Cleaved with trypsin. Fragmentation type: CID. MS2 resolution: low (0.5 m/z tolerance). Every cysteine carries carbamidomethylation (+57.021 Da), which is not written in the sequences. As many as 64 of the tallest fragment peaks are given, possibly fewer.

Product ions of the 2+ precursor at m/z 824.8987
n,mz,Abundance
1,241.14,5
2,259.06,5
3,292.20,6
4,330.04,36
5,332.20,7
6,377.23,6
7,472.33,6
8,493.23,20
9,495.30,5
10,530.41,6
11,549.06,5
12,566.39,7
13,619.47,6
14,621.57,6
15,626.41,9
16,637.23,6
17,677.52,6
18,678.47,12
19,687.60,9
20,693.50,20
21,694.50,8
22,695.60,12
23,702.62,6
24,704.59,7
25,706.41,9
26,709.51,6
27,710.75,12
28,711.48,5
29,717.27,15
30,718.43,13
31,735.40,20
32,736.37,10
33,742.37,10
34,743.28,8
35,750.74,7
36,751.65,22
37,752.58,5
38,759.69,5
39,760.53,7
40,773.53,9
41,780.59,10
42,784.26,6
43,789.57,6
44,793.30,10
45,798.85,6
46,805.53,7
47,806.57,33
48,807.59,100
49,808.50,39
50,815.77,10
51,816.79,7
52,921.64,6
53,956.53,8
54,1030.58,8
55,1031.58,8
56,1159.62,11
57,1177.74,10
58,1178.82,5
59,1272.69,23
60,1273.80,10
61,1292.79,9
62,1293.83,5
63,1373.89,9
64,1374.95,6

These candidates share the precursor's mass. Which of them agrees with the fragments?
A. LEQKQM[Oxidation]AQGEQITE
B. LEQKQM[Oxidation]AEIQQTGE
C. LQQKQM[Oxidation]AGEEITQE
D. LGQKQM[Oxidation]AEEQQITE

C fits best. For the b and y ions, the match counts are 4 for A, 1 for B, 13 for C and 5 for D.

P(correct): 99%
Peak assignments:
  377.23 y3
  619.47 y5
  805.53 y7
  704.59 y12++
  626.41 b5
  773.53 b6
  1030.58 b9
  1159.62 b10
  1272.69 b11
  1373.89 b12
  687.60 b12++
  751.65 b13++
  259.06 y2-NH3
  472.33 y4-H2O
  695.60 y12-H2O++
  815.77 precursor-H2O++
  1273.80 b11 isotope
  1374.95 b12 isotope